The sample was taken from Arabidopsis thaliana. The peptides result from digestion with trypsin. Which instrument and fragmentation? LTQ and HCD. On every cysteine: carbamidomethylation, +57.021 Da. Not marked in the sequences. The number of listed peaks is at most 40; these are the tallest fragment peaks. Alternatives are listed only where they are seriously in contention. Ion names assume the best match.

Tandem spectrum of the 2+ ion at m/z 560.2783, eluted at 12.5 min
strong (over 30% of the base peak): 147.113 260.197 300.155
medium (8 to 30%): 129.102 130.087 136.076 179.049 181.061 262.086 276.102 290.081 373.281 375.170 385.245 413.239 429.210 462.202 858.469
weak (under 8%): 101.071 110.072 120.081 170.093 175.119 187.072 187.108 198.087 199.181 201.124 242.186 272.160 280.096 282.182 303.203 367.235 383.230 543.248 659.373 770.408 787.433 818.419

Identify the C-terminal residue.
K, that is, lysine.

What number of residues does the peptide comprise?
Residues: 11.

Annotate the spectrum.
147.113 [y1], 262.086 [b2], 129.102 [y1-18], 130.087 [y1-17], 858.469 [y9], 659.373 [y7], 303.203 [y3], 770.408 [y8-17], 101.071 [imm Q], 787.433 [y8], 198.087 [b2-64]

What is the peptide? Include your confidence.
NM(+15.99)AQGALDGVK (0.99)

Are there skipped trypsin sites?
No.

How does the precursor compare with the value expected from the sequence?
Against the calculated m/z of 560.2768, the error is +2.7 ppm.